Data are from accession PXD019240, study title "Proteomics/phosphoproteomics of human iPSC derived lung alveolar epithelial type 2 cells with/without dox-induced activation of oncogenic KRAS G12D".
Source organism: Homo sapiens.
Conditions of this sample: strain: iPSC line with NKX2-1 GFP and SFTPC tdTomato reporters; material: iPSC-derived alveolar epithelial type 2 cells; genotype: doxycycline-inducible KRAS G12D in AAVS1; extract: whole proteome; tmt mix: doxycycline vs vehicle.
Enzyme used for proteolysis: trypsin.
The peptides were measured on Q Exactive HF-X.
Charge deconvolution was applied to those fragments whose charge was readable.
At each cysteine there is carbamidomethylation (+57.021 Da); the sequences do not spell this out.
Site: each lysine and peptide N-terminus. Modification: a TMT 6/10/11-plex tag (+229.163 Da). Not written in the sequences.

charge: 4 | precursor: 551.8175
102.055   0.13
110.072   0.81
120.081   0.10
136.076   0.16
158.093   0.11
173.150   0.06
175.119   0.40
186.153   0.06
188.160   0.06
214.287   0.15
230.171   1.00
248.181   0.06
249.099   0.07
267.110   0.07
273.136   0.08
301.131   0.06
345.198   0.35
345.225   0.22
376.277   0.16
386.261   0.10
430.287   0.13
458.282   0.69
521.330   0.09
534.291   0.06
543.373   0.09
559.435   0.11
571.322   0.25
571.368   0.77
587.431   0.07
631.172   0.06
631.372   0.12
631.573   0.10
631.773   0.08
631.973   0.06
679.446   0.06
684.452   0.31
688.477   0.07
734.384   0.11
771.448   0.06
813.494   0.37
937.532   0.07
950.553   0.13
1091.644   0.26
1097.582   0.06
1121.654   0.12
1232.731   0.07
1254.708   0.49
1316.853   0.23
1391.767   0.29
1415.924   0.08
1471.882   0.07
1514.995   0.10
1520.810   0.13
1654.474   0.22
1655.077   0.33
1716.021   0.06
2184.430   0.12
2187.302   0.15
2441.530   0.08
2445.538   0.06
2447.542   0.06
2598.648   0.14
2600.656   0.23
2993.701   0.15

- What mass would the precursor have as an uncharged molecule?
  2203.241 Da = 4 × (m/z − 1.00728).

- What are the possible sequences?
  DILIEHYKYPEGIR
Posterior probability: 99%
Close rivals: none found

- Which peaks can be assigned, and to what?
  {"230.171": "cleaved tag", "110.072": "immonium H", "571.368": "b3", "458.282": "b2", "1254.708": "y8", "175.119": "y1", "813.494": "b5", "345.198": "b1", "684.452": "b4", "1391.767": "y9", "1091.644": "y7", "571.322": "y5", "345.225": "y3", "136.076": "immonium Y", "1520.810": "y10", "430.287": "a2", "102.055": "immonium E", "950.553": "b6", "158.093": "y1-NH3", "734.384": "y6", "521.330": "internal-YK", "543.373": "a3", "273.136": "internal-HY-CO", "249.099": "internal-EH-H2O", "267.110": "internal-EH", "301.131": "internal-HY"}

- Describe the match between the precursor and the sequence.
  The error is +0.1 ppm relative to the theoretical m/z of 551.8174.

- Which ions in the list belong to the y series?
  y1, y3, y5, y6, y7, y8, y9 and y10.